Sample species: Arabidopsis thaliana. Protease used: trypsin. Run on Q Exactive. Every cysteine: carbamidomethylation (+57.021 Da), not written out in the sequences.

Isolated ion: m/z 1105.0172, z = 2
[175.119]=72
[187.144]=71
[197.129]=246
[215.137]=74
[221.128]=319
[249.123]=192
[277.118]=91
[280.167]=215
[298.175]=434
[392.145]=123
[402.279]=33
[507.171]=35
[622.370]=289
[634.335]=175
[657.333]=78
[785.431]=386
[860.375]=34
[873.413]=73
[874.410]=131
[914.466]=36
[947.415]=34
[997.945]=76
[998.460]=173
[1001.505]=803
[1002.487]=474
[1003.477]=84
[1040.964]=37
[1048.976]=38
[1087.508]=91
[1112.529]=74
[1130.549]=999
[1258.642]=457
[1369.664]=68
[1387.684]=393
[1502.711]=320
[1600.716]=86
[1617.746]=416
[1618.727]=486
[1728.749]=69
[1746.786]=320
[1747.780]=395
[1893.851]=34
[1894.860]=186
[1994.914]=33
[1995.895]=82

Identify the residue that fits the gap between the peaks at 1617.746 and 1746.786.
That is a gap of 129.040, so it matches glutamate (E) (residue mass 129.043).

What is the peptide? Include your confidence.
LTTFEDDEKESEYGYVRK (prob. 99%)

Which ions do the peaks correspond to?
a2: 187.144
b2-H2O: 197.129
b2: 215.137
int. TF-CO: 221.128
int. TF: 249.123
int. FE: 277.118
b3-H2O: 298.175
int. FED: 392.145
y3: 402.279
int. FEDD: 507.171
y5: 622.370
y6: 785.431
y7: 914.466
y15++: 947.415
y16++: 997.945
y8: 1001.505
y9-H2O: 1112.529
y9: 1130.549
y10: 1258.642
y11-H2O: 1369.664
y11: 1387.684
y12: 1502.711
y13-NH3: 1600.716
y13: 1617.746
y14-H2O: 1728.749
y14: 1746.786
y14 iso1: 1747.780
y15: 1893.851
y16: 1994.914

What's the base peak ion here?
At m/z 1130.549: y9, corresponding to the last 9 residues (ESEYGYVRK), charge 1+.

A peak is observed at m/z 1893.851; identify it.
The ion at m/z 1893.851 is y15, corresponding to the last 15 residues (FEDDEKESEYGYVRK), charge 1+.